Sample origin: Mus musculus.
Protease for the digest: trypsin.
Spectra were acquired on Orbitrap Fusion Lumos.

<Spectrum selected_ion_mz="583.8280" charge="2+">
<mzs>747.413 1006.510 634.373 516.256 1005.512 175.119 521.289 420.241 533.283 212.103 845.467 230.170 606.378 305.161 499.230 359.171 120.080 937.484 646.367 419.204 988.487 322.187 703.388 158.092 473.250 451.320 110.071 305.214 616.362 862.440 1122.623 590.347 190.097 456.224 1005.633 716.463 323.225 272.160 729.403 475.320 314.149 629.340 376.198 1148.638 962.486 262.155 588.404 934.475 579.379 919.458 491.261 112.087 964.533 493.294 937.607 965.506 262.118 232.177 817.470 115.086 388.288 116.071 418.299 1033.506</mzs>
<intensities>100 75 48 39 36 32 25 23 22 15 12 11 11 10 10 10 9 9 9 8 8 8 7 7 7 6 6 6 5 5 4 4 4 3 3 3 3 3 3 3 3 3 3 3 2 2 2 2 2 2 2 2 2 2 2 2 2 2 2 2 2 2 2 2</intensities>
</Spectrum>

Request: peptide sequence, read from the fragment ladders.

Converting the precursor at m/z 583.8280 (2+) to neutral mass gives 1165.641 Da.

y ions in order from the C-terminus, measured from water plus a proton (19.018):
y1 175.119: +156.101 = R
y2 322.187: +147.068 = F
y4 533.283: +211.096 = a gap (could be N + P, in either order)
y5 646.367: +113.084 = L/I
y6 747.413: +101.046 = T
Difference between MH+ and the last y ion: 419.24 = D with the terminal +304.21

In the b series, reading runs from the N-terminus and begins at a proton (1.007):
b1 420.241: +419.234 = D with the terminal +304.21
b2 521.289: +101.048 = T
b3 634.373: +113.084 = L/I
b5 845.467: +211.094 = a gap (could be N + P, in either order)
(MH+ - H2O) less the final b ion: 303.17 = a gap (could be F + R, in either order)

Partial sequence: (+304.21)-DTL(211.094 Da)FR. Mass does not tell L from I, so L stands for either.

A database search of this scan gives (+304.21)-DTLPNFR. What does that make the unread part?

211.094 Da is PN, whose residues add up to 211.096.
Whole peptide: calculated 1165.642 Da, measured 1165.641.

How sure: very strong, 99%
Assigned peaks: 112.087 (Imm-R-NH3), 120.080 (Imm-F), 158.092 (y1-NH3+), 175.119 (y1+), 212.103 (PN internal), 262.118 (NF internal), 305.161 (y2-NH3+), 305.214 (whole tag), 322.187 (y2+), 359.171 (PNF internal), 419.204 (y3-NH3+), 420.241 (b1+), 493.294 (a2+), 516.256 (y4-NH3+), 521.289 (b2+), 533.283 (y4+), 606.378 (a3+), 616.362 (b3-H2O+), 629.340 (y5-NH3+), 634.373 (b3+), 646.367 (y5+), 729.403 (y6-H2O+), 747.413 (y6+), 817.470 (a5+), 845.467 (b5+)